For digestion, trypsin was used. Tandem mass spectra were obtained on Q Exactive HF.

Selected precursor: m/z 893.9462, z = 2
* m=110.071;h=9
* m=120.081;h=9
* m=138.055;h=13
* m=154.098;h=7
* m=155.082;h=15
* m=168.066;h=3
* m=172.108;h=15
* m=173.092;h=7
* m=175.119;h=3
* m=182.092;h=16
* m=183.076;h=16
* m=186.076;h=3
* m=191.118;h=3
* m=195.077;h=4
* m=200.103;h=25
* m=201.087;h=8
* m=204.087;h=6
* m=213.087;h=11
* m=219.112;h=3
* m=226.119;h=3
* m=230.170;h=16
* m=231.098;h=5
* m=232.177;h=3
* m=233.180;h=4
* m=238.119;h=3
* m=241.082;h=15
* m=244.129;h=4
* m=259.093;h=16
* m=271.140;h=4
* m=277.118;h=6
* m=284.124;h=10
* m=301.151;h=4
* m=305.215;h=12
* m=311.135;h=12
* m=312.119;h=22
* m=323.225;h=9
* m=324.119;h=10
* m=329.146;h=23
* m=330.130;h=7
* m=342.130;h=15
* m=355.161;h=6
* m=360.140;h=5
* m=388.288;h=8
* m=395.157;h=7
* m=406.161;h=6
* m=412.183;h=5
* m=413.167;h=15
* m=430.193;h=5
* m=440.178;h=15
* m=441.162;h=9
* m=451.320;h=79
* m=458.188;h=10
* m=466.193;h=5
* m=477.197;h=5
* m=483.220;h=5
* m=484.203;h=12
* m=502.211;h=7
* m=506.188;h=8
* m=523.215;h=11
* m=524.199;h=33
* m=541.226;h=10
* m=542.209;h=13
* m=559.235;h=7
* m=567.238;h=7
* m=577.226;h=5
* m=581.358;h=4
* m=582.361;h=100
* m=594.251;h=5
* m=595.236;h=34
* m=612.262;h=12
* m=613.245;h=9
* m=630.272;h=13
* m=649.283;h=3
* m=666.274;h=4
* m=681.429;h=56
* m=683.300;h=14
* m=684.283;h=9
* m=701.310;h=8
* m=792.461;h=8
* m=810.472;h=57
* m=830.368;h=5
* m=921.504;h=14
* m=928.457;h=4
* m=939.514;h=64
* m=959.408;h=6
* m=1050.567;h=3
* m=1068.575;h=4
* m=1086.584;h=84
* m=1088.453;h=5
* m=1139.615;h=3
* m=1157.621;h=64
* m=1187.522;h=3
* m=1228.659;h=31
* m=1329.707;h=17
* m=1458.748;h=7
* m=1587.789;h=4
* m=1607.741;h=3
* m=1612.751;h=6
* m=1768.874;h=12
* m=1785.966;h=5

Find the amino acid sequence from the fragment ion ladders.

The precursor appears at m/z 893.9462 with charge 2+; its neutral mass is 1785.878 Da.

From the C-terminus, the y series, with water plus one proton (19.018) as its origin:
y1 451.320: +432.302 = K(+304.21)
y2 582.361: +131.041 = M
y3 681.429: +99.068 = V
y4 810.472: +129.043 = E
y5 939.514: +129.042 = E
y6 1086.584: +147.070 = F
y7 1157.621: +71.037 = A
y8 1228.659: +71.038 = A
y9 1329.707: +101.048 = T
y10 1458.748: +129.041 = E
y11 1587.789: +129.041 = E
Spacing between the final y ion and MH+: 199.10 = a mass that would fit A + Q

b series, read from the N-terminus, beginning at a proton (1.007):
b2 200.103: +199.096 = a mass that would fit A + Q
b3 329.146: +129.043 = E
b4 458.188: +129.042 = E
b5 559.235: +101.047 = T
b6 630.272: +71.037 = A
b7 701.310: +71.038 = A

These steps get as far as (199.096 Da)EETAAFEEVMK[+304.2071], leaving the gaps open.

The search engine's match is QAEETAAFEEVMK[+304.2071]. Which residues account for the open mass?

199.096 Da is QA, whose residues add up to 199.096.
Whole peptide: calculated 1785.878 Da, measured 1785.878.

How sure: 99%
Annotated peaks: 451.32 is y1 | 582.36 is y2 | 681.43 is y3 | 810.47 is y4 | 939.51 is y5 | 1086.58 is y6 | 1157.62 is y7 | 1228.66 is y8 | 1329.71 is y9 | 1458.75 is y10 | 1587.79 is y11 | 200.10 is b2 | 329.15 is b3 | 458.19 is b4 | 559.24 is b5 | 630.27 is b6 | 701.31 is b7 | 792.46 is y4-H2O | 921.50 is y5-H2O | 1068.58 is y6-H2O | 1139.62 is y7-H2O | 182.09 is b2-H2O | 183.08 is b2-NH3 | 311.14 is b3-H2O | 312.12 is b3-NH3 | 440.18 is b4-H2O | 441.16 is b4-NH3 | 541.23 is b5-H2O | 542.21 is b5-NH3 | 612.26 is b6-H2O | 613.25 is b6-NH3 | 683.30 is b7-H2O | 684.28 is b7-NH3 | 830.37 is b8-H2O | 959.41 is b9-H2O | 1088.45 is b10-H2O | 1187.52 is b11-H2O | 172.11 is a2 | 301.15 is a3 | 430.19 is a4 | 155.08 is TA-H2O internal | 173.09 is TA internal | 191.12 is AF-CO internal | 201.09 is AE internal | 213.09 is ET-H2O internal | 219.11 is AF internal | 226.12 is TAA-H2O internal | 231.10 is ET internal | 241.08 is EE-H2O internal | 244.13 is TAA internal | 259.09 is EE internal | 277.12 is FE internal | 330.13 is AEE internal | 342.13 is EET-H2O internal | 360.14 is EET internal | 406.16 is FEE internal | 477.20 is AFEE internal | 120.08 is F immonium | 305.22 is cleaved tag